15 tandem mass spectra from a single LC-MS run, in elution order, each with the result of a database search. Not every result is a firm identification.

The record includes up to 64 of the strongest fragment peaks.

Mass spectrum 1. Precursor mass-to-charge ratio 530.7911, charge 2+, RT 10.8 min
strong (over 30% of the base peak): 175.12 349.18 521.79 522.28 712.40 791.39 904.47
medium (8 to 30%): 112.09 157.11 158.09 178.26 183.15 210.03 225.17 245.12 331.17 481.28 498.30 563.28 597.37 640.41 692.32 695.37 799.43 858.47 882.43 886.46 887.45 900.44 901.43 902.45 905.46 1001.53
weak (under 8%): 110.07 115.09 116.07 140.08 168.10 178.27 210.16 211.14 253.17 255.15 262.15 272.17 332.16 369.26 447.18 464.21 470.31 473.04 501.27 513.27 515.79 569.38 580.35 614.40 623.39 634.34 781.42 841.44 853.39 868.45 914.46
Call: unknown

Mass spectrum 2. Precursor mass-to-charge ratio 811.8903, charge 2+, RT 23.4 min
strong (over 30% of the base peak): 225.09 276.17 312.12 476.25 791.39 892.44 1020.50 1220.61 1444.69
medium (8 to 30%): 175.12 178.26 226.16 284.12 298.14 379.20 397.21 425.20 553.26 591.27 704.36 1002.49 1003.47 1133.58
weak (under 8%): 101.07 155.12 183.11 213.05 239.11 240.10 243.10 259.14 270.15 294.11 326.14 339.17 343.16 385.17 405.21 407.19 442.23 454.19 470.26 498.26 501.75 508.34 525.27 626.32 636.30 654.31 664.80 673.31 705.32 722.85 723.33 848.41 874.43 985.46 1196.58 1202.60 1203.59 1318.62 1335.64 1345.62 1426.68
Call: unknown

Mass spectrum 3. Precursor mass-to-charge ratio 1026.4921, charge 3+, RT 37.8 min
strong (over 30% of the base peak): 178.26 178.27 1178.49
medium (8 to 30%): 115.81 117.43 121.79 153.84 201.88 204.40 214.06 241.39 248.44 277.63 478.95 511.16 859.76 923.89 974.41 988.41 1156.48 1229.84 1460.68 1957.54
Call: none found

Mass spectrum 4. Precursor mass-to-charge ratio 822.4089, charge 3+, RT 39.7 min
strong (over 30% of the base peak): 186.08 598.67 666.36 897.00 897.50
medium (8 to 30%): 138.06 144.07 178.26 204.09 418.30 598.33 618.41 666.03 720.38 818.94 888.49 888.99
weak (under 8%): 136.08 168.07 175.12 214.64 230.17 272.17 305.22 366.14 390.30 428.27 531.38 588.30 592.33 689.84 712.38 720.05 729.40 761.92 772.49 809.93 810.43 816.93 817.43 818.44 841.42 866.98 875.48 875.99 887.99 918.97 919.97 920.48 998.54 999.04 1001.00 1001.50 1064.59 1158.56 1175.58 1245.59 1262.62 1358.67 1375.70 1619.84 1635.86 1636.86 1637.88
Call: none found

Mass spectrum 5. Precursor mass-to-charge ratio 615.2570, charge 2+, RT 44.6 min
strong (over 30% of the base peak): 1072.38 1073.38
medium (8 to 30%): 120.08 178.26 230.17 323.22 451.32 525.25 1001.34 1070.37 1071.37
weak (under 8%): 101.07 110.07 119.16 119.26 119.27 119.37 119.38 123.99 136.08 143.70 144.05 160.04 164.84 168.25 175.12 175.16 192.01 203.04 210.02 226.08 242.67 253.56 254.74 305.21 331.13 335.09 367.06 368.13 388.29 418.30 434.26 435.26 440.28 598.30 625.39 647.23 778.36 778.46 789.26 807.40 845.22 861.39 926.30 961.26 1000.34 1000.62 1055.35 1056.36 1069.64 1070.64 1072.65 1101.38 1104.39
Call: not identified

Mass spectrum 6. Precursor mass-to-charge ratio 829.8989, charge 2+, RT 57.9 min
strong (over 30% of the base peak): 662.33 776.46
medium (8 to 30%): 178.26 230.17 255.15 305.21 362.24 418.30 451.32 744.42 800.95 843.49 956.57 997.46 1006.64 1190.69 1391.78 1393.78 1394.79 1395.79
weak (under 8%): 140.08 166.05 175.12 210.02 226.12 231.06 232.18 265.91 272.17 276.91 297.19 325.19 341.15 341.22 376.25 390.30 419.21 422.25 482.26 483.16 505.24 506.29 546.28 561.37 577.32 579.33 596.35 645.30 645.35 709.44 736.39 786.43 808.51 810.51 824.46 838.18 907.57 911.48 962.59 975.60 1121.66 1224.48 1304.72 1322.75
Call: not identified

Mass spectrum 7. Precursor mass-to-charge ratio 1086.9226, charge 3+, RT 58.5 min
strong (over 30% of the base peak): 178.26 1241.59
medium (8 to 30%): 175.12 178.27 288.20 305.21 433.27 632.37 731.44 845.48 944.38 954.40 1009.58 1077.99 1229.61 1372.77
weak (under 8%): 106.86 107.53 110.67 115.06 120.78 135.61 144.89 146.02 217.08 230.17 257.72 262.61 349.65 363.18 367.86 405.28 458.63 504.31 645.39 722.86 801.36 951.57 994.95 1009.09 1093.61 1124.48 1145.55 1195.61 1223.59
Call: not identified

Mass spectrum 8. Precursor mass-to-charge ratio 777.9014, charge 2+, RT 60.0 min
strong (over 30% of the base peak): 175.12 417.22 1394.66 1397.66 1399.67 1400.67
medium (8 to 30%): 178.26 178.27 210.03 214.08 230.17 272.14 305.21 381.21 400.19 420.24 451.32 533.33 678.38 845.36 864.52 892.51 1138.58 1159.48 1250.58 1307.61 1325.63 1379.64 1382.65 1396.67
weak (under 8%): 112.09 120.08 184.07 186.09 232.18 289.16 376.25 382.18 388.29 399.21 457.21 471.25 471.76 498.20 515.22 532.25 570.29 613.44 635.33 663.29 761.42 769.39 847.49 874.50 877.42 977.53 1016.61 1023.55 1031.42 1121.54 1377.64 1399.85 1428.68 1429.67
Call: [TMTpro]-ETQTSRMQNR [0.35]
Peak identities:
112.09	imm. R-NH3
175.12	y1
272.14	y2-NH3
289.16	y2
305.21	tag ion
399.21	y3-H2O
400.19	y3-NH3
417.22	y3
769.39	parent-NH3++
1121.54	y9
1138.58	b7

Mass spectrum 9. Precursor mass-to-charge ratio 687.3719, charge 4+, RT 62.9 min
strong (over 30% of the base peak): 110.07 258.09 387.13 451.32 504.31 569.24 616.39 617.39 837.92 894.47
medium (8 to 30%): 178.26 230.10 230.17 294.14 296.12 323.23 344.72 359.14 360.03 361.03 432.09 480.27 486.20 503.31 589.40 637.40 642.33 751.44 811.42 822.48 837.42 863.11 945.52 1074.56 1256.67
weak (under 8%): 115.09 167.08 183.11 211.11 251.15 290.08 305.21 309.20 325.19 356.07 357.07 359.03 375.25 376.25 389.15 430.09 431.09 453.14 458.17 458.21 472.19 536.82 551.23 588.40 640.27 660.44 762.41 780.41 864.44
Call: not identified

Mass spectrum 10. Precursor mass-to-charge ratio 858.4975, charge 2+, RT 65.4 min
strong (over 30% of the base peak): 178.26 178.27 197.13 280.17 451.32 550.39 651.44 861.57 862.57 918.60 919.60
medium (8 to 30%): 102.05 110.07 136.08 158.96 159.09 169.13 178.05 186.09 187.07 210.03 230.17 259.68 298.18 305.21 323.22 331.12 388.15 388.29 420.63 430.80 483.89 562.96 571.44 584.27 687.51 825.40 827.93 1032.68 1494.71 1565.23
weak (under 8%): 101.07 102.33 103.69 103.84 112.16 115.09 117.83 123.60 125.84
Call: unassigned

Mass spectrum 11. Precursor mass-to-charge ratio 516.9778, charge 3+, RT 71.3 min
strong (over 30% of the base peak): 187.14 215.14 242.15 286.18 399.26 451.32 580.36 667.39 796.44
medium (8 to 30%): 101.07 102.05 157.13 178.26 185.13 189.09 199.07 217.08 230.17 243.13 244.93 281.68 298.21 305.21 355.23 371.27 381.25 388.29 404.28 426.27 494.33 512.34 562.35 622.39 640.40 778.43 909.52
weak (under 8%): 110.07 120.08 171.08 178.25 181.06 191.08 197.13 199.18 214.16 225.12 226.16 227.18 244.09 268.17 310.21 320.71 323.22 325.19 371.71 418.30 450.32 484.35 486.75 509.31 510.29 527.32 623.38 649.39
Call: no confident match

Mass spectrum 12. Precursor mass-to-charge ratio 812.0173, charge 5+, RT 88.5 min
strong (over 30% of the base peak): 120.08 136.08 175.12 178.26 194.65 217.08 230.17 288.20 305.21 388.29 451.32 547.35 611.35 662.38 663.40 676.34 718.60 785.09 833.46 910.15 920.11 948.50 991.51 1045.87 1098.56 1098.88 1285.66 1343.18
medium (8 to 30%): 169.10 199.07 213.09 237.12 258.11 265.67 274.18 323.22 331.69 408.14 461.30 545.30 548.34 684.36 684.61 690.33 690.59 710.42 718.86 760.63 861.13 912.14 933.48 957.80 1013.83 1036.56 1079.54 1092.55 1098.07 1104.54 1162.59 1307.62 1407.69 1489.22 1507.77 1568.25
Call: no peptide assigned

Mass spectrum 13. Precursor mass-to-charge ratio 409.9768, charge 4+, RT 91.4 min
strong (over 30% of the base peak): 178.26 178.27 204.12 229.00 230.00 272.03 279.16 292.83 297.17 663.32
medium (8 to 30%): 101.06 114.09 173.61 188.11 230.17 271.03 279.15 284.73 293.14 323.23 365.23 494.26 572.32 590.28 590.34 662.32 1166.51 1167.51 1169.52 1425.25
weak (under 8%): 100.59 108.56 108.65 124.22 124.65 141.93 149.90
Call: unidentified

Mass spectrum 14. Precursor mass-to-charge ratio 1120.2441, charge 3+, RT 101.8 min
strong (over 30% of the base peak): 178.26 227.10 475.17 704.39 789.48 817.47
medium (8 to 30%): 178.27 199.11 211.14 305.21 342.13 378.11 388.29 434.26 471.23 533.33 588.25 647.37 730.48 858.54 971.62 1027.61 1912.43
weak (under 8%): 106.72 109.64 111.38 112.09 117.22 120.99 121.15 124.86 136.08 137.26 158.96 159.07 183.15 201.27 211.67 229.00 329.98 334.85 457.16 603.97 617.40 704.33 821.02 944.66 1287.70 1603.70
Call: [TMTpro]-EVNGLPIMESNYFDPSK[TMTpro]IQLPEDD [0.90]
Monoisotopic mass: 3357.6936 Da
Peak identities:
136.08	imm. Y
305.21	tag ion
342.13	int PED
378.11	y3
434.26	b1
457.16	y4-H2O
471.23	int PIME
475.17	y4
533.33	b2
588.25	y5
617.40	int PSK[TMTpro]
647.37	b3
704.39	b4
730.48	int PSK[TMTpro]I
789.48	a5
817.47	b5
858.54	int PSK[TMTpro]IQ
971.62	int PSK[TMTpro]IQL
1027.61	b7
1287.70	b9

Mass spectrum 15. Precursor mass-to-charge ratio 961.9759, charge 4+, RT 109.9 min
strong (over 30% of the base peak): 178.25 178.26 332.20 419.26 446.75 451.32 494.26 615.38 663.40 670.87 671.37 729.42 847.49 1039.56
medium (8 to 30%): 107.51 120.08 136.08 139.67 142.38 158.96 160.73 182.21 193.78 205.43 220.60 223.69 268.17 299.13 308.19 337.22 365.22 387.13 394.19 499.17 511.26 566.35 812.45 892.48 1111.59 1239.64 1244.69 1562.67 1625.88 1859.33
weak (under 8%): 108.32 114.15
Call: [TMTpro]-NPVNYFAEVEQMAFDPSNM[Oxidation]PPGIEPSPDK[TMTpro] [0.50]; else [TMTpro]-NPVNYFAEVEQM[Oxidation]AFDPSNMPPGIEPSPDK[TMTpro] [0.40]
Same sequence; the site is what is uncertain.
Peak identities, taking the likeliest candidate:
120.08	imm. F
136.08	imm. Y
268.17	int PGI
299.13	int PSN
332.20	y3++
365.22	int PPGI
419.26	b1
451.32	y1
494.26	int PPGIE
566.35	y2
615.38	b3
663.40	y3
670.87	y10++
671.37	y10++ isotope
729.42	b4
847.49	y5
892.48	b5
1039.56	b6
1239.64	b8

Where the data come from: Species sampled: Mus musculus. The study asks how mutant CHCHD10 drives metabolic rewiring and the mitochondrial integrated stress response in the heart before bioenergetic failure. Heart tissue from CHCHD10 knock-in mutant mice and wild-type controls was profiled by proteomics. Conditions of this sample: material: heart. Digested with trypsin. Recorded with HCD fragmentation (instrument: Orbitrap Fusion Lumos).